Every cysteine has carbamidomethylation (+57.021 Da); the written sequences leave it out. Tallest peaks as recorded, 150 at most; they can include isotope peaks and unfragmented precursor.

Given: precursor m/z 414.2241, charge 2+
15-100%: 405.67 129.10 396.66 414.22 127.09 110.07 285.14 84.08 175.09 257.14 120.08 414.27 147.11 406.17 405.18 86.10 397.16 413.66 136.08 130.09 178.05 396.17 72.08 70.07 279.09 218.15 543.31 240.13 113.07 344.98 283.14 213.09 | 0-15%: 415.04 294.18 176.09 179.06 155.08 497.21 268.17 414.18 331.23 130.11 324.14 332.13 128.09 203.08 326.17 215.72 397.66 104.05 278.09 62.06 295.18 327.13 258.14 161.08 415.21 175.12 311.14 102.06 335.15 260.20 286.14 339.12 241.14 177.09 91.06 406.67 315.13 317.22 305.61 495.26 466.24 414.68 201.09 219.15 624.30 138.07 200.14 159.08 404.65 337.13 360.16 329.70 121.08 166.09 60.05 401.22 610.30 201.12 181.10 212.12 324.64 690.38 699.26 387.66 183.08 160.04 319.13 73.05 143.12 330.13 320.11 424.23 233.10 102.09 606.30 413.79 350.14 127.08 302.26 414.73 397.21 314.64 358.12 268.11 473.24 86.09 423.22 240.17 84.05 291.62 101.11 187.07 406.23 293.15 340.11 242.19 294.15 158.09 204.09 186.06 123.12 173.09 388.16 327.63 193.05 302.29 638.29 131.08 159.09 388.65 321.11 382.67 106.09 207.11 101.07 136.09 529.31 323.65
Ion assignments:
147.11	y1 +K
260.20	y2 +L
331.23	y3 +A
543.31	y5 +DP
690.38	y6 +F
285.14	b2 +HF
497.21	b4 +DP
129.10	y1-H2O
130.09	y1-NH3
242.19	y2-H2O
257.14	a2
360.16	int(FDP)
397.21	int(DPAL)
70.07	P immonium
84.08	K-NH3 immonium
86.10	L/I immonium
101.11	K immonium
110.07	H immonium
120.08	F immonium
121.08	F immonium isotope
130.11	y1-H2O isotope
258.14	a2 isotope
286.14	b2 isotope
Proposed peptide: HFDPALK 0.95
Mods: none | Molecular formula: C39H58N10O10 | Calculated monoisotopic mass: 826.4337 Da | Mass error: -0.1 ppm | Precursor neutral mass: 826.434 Da | Order taken from the database: D3-P4

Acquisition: The peptides result from digestion with trypsin. Precursors were fragmented using HCD; instrument: Q Exactive HF-X.